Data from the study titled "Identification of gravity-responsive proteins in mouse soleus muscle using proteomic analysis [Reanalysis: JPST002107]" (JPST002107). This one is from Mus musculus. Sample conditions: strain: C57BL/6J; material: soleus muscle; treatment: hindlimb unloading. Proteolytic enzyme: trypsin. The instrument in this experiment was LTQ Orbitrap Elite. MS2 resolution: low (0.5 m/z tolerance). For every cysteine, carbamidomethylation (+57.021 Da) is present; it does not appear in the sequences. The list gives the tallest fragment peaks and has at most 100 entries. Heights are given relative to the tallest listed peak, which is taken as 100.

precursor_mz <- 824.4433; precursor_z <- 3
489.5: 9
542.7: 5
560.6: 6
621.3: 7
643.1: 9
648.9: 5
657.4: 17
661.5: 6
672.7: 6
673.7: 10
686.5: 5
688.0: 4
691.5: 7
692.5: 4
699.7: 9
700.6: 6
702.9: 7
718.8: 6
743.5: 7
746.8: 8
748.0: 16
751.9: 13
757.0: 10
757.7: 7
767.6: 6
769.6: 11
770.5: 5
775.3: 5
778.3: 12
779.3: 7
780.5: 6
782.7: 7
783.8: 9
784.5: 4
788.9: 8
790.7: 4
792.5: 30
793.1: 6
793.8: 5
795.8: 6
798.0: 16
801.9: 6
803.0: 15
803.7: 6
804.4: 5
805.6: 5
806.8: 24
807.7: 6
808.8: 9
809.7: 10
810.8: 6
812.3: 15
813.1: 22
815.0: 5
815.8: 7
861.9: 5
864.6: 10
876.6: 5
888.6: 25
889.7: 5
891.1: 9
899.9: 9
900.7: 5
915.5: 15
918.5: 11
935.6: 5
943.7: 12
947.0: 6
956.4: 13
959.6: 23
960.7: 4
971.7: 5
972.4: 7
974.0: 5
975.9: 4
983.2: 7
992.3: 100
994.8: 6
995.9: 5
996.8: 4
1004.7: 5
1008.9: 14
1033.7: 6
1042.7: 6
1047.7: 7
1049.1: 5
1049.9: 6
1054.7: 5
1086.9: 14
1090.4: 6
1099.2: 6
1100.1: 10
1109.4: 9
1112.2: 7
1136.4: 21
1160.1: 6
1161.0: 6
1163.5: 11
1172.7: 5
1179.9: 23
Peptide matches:
1. ISVPKTEHGYEASIAGSAIATLQK, secure, 99%
Modified residues: none; Molecular formula: C109H179N29O36; Calculated monoisotopic mass: 2470.3068 Da; Mass error: +0.5 ppm; Matched intensity: 34%; Source protein: Titin (Ttn, A2ASS6); Stretches of unproven order: P4-I14, G16-A18, T21-Q23
Peak identities: 489.5 y4, 560.6 y5, 673.7 y6, 757.0 b14(2+), 792.5 b15(2+), 864.6 b17(2+) or a8, 888.6 y9, 889.7 y9 13C, 891.1 b18-H2O(2+), 899.9 b18(2+), 959.6 y10, 960.7 y10 13C, 992.3 b20(2+), 1086.9 y21(2+), 1136.4 y22(2+), 1163.5 b23(2+), 1179.9 y23(2+)